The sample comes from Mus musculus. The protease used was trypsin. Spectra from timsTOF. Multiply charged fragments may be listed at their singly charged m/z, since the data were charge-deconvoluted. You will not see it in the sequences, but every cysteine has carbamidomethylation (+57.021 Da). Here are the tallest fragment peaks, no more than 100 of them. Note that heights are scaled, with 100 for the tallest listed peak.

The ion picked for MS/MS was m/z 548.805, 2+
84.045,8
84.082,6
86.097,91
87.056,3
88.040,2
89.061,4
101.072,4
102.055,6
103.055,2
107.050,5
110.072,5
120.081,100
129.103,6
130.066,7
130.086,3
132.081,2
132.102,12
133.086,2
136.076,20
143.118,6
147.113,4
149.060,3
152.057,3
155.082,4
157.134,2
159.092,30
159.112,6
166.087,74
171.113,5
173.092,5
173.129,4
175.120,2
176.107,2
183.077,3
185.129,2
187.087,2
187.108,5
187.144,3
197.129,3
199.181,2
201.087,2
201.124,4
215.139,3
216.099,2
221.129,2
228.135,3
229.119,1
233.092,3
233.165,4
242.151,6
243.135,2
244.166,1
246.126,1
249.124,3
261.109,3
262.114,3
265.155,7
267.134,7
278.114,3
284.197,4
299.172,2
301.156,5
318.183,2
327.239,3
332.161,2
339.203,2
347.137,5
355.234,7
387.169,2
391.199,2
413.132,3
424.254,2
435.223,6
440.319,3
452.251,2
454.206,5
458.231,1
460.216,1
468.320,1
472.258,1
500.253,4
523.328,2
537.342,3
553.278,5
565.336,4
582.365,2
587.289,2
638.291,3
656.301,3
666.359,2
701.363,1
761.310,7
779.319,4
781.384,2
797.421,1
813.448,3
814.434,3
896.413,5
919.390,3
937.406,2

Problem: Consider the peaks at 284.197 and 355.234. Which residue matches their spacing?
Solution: Between the peaks lies a gap of 71.037, matching alanine (A), for which the residue mass is 71.037.

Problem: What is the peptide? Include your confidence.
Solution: LGLALNYSVF (confidence 0.99)

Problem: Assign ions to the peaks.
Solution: imm. L/I at 86.097, imm. N at 87.056, imm. F at 120.081, imm. Y at 136.076, a2 at 143.118, internal LA-CO at 157.134, internal SV-CO at 159.112, y1 at 166.087, b2 at 171.113, internal LA at 185.129, internal SV at 187.108, internal LN at 228.135, internal GLA at 242.151, y2 at 265.155, internal NY at 278.114, b3 at 284.197, internal ALN at 299.172, a4 at 327.239, b4 at 355.234, internal LNY at 391.199, b5 at 468.320, b6-NH3 at 565.336, b6 at 582.365

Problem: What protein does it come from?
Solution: 14-3-3 protein gamma (Ywhag, P61982), residues 173 to 182.

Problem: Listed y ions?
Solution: y1 and y2.

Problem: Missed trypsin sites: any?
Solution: None were missed.